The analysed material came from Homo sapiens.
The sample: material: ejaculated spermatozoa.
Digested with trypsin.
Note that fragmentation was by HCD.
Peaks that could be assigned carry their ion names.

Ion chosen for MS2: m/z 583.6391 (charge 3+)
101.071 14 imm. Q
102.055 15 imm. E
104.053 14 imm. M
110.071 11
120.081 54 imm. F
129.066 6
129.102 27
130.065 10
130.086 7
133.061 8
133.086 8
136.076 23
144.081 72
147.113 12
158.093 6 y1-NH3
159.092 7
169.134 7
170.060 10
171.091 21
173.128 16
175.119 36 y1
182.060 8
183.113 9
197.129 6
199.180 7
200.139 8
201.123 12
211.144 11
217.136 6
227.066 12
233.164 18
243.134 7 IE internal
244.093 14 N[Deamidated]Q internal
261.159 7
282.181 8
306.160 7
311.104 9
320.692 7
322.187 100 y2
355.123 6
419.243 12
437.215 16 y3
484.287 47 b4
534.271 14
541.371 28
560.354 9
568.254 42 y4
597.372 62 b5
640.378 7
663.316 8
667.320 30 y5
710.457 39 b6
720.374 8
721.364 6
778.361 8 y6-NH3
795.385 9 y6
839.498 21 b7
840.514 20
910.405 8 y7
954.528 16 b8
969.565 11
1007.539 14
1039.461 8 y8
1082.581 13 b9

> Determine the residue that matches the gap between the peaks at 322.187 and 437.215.
Measured gap 115.028 versus residue mass 115.027: a match to aspartate (D).

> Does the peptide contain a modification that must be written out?
Yes, the peptide carries deamidation on N8.

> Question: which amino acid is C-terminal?
R, arginine.

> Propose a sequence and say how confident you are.
* IRVDIIEN[Deamidated]QVMDFR (0.99)

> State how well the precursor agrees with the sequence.
Calculated m/z 583.6382 implies an error of +1.6 ppm.